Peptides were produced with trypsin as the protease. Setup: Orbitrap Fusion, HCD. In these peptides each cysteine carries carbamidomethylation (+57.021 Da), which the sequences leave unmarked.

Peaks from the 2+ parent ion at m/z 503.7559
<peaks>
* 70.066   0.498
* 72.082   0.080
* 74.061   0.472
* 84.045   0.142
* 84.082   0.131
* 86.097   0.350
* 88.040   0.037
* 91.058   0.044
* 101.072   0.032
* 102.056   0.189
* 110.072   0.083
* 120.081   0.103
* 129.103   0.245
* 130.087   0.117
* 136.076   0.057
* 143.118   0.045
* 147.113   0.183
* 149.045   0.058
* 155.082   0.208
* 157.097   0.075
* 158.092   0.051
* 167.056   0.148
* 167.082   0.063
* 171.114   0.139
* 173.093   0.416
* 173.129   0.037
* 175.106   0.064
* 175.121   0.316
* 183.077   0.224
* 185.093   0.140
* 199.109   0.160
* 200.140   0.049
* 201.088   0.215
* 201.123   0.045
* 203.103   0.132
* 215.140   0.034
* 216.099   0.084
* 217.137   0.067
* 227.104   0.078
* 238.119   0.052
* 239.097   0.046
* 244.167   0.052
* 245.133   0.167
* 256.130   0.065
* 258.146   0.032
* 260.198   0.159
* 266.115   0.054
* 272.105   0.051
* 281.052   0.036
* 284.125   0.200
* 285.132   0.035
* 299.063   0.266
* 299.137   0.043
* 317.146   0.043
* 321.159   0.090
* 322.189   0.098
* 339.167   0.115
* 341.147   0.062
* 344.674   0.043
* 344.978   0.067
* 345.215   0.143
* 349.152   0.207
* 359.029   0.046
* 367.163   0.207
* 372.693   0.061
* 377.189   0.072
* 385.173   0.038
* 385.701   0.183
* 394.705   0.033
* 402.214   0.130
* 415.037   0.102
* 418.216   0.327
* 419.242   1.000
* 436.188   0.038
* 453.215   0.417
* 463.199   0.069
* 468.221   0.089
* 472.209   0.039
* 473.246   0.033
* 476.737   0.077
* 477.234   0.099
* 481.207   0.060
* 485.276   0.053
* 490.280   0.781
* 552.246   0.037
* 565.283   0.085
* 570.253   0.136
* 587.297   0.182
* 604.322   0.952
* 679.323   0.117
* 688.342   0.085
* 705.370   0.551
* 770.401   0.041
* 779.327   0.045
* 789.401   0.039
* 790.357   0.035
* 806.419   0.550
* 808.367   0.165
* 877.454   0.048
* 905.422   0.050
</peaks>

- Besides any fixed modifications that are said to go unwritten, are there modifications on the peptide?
  Negative.

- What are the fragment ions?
  y3 = 419.242 | y5 = 604.322 | y4 = 490.280 | y6 = 705.370 | y7 = 806.419 | imm. P = 70.066 | imm. T = 74.061 | a2 = 173.093 | y1 = 175.121 | b2-H2O = 183.077 | b2 = 201.088 | b3-H2O = 284.125 | a1 = 102.056 | y5-NH3 = 587.297 | imm. E-H2O = 84.045 | internal-TT-H2O = 185.093 | b6-H2O = 570.253 | internal-TT = 203.103 | y3-NH3 = 402.214 | imm. F = 120.081 | y2 = 322.189 | y6-NH3 = 688.342 | internal-TN = 216.099 | y1-NH3 = 158.092 | y8 = 877.454 | internal-TTN-H2O = 299.137 | y6-NH3 2+ = 344.674 | internal-TTN = 317.146 | b4-H2O = 385.173 | y7-H2O 2+ = 394.705

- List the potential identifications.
  EATTNAPFR
Posterior probability: 99%

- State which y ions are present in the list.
  y1, y2, y3, y4, y5, y6, y7 and y8.

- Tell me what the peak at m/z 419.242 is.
  m/z 419.242, ion y3, the last 3 residues (PFR), charge 1+.

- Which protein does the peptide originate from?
  Leukocyte elastase inhibitor (SERPINB1, P30740), residues 178 to 186.

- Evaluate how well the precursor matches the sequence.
  Using the theoretical m/z of 503.7513, one obtains an error of +9.2 ppm.